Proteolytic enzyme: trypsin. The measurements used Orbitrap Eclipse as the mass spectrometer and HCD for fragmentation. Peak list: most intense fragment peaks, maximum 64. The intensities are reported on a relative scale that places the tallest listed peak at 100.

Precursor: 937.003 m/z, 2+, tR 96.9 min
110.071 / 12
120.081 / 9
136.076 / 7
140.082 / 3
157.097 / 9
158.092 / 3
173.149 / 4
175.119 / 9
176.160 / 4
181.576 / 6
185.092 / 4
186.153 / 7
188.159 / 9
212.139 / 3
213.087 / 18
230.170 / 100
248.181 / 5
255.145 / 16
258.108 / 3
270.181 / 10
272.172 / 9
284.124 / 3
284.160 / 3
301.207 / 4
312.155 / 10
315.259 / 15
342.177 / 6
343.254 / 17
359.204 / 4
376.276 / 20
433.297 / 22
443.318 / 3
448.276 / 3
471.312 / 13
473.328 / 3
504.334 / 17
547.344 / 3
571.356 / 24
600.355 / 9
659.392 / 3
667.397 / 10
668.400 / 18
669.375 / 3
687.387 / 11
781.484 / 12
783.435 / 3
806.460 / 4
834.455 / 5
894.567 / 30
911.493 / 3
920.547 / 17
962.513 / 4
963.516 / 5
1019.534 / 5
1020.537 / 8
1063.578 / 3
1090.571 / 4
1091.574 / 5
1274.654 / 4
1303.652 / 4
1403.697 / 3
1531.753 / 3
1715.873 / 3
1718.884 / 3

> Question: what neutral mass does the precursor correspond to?
Applying (m/z − 1.00728) × 2 yields 1871.991 Da.

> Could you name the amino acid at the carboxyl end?
Arginine (R)

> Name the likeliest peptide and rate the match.
(tmt)-LQESFQGAPDVISPR (confidence 99%)

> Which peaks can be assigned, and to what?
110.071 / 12 ?
120.081 / 9 F immonium
136.076 / 7 ?
140.082 / 3 ?
157.097 / 9 ?
158.092 / 3 y1-17
173.149 / 4 ?
175.119 / 9 y1
176.160 / 4 ?
181.576 / 6 ?
185.092 / 4 ?
186.153 / 7 ?
188.159 / 9 ?
212.139 / 3 ?
213.087 / 18 ?
230.170 / 100 intact tag
248.181 / 5 ?
255.145 / 16 y2-17
258.108 / 3 ?
270.181 / 10 ?
272.172 / 9 y2
284.124 / 3 internal APD
284.160 / 3 ?
301.207 / 4 ?
312.155 / 10 internal PDV
315.259 / 15 a1
342.177 / 6 y3-17
343.254 / 17 b1
359.204 / 4 y3
376.276 / 20 ?
433.297 / 22 ?
443.318 / 3 a2
448.276 / 3 ?
471.312 / 13 b2
473.328 / 3 ?
504.334 / 17 ?
547.344 / 3 ?
571.356 / 24 y5
600.355 / 9 b3
659.392 / 3 a4
667.397 / 10 ?
668.400 / 18 ?
669.375 / 3 b4-18
687.387 / 11 b4
781.484 / 12 ?
783.435 / 3 y7
806.460 / 4 a5
834.455 / 5 b5
894.567 / 30 ?
911.493 / 3 y9
920.547 / 17 ?
962.513 / 4 b6
963.516 / 5 b6+i
1019.534 / 5 b7
1020.537 / 8 ?
1063.578 / 3 ?
1090.571 / 4 b8
1091.574 / 5 b8+i
1274.654 / 4 ?
1303.652 / 4 ?
1403.697 / 3 ?
1531.753 / 3 ?
1715.873 / 3 ?
1718.884 / 3 ?

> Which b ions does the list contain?
b1, b2, b3, b4, b5, b6, b7 and b8.

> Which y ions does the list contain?
y1, y2, y3, y5, y7 and y9.